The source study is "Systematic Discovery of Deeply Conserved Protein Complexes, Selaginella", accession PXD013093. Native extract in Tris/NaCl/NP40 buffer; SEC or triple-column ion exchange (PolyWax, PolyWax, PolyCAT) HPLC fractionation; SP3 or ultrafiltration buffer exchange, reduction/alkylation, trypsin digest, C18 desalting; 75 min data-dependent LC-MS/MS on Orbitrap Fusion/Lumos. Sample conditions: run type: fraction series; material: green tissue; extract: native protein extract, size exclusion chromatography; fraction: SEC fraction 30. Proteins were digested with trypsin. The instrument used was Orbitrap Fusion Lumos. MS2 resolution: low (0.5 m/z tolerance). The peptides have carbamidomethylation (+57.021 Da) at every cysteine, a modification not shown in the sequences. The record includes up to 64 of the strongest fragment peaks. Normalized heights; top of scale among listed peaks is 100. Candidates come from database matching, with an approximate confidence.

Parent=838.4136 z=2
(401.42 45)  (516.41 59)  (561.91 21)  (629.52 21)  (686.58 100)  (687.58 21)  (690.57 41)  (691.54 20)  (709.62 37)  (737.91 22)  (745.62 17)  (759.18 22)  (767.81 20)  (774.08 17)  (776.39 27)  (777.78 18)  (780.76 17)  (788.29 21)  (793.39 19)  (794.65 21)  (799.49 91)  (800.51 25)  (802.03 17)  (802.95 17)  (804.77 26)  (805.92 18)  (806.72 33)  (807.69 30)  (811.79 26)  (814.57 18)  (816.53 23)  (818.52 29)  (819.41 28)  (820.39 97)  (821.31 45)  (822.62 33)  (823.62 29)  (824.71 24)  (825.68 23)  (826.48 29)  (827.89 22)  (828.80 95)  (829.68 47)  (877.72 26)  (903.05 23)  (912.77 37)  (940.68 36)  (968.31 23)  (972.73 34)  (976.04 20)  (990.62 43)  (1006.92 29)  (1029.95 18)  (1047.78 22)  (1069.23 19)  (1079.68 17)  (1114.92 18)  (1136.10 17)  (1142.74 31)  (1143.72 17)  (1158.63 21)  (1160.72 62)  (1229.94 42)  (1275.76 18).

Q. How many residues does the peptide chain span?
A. It has 15 residues.

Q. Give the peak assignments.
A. 401.42 [y3], 516.41 [y4], 629.52 [y5], 686.58 [y6], 687.58 [y6 isotope], 799.49 [y7], 800.51 [y7 isotope], 877.72 [b8], 912.77 [y8], 972.73 [b9-H2O], 990.62 [b9], 1047.78 [b10], 1114.92 [y10], 1142.74 [b11-H2O], 1143.72 [b11-H2O isotope], 1160.72 [b11], 1229.94 [y11], 1275.76 [b12]

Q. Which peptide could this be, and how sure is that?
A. {"AM(+15.99)EVDTTILGLDPER": "99%"}

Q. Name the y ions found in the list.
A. y3, y4, y5, y6, y7, y8, y10 and y11.